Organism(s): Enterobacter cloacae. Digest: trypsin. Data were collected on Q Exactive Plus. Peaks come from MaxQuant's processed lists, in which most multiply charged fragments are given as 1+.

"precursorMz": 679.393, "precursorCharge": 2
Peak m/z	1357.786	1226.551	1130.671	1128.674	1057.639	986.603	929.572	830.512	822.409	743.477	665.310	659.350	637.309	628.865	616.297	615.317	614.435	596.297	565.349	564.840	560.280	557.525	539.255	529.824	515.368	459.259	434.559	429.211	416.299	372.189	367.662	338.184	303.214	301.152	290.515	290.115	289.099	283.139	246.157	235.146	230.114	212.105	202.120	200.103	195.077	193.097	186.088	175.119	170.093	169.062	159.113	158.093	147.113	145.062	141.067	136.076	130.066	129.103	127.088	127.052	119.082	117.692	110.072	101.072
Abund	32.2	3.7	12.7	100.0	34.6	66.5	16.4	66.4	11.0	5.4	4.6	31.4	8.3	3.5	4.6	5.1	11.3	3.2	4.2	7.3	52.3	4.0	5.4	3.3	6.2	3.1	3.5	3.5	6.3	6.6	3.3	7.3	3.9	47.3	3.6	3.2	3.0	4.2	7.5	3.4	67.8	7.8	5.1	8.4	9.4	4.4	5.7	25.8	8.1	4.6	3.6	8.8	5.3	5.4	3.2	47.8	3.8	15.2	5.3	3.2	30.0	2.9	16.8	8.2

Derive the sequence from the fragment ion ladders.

Precursor m/z = 679.393, charge = 2+, neutral mass = 1356.771 Da.

With water plus a proton (19.018) as the starting point, the y ladder from the C-terminus reads:
y1 175.119: +156.101 = R
y2 303.214: +128.095 = K
y3 416.299: +113.085 = L/I
y4 515.368: +99.069 = V
y5 614.435: +99.067 = V
y6 743.477: +129.042 = E
y7 830.512: +87.035 = S
y8 929.572: +99.060 = V
y9 986.603: +57.031 = G
y10 1057.639: +71.036 = A
y11 1128.674: +71.035 = A
Step from the final y ion to the whole peptide (MH+): 229.10 = a gap that may be Q + T (this step gives no order)

Series: b; read from: N-terminus; start: a proton (1.007):
b2 230.114: +229.107 = a gap that may be Q + T (this step gives no order)
b3 301.152: +71.038 = A
b4 372.189: +71.037 = A
b5 429.211: +57.022 = G
b7 615.317: +186.106 = a gap that may be S + V (this step gives no order)

What the steps support is [229.107 Da]AAGVSEVVLKR; they leave the rest open. Any L could be I.

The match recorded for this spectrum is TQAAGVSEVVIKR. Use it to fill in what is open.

TQ weighs 229.106, for the gap of 229.107.
Its calculated mass is 1356.773 Da, and the precursor gives 1356.771.

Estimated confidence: secure, 99%
Peak assignments: 101.072 imm. Q, 158.093 y1-NH3, 175.119 y1, 200.103 internal QA, 202.120 a2, 212.105 b2-H2O, 230.114 b2, 283.139 b3-H2O, 301.152 b3, 303.214 y2, 372.189 b4, 416.299 y3, 429.211 b5, 515.368 y4, 564.840 y11 2+, 614.435 y5, 615.317 b7, 628.865 y12 2+, 743.477 y6, 830.512 y7, 929.572 y8, 986.603 y9, 1057.639 y10, 1128.674 y11, 1357.786 p